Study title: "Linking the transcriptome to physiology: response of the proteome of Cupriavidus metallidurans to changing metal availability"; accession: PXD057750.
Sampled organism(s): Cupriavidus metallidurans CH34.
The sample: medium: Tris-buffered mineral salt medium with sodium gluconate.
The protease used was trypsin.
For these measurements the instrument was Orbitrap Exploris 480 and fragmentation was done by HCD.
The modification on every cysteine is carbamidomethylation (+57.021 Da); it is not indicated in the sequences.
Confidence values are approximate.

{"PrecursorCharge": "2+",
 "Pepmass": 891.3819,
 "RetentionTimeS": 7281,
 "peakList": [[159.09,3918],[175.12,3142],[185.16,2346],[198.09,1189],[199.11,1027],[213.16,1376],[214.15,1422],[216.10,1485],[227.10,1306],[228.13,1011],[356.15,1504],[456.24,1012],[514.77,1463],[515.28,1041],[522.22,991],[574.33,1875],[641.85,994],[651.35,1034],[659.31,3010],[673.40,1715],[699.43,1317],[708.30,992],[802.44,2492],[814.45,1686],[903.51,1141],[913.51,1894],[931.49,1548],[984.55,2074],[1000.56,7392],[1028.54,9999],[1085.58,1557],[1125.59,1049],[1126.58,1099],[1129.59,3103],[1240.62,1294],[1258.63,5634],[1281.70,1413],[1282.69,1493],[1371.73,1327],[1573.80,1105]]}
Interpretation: EEWGGCLELWDMEK
P(correct): 60%
Observed mass: 1780.749 Da
Labelled peaks: imm W 159.09, y4 522.22, y5 708.30
Looks chimeric with: KVMVGAIDVATNTIETPEEVANTLR (3+), giving y1 175.12, y5 574.33, y6 673.40, y7 802.44, b8 814.45, b9 913.51, y8 931.49, b10 984.55, y9 1028.54, y10 1129.59, y11 1258.63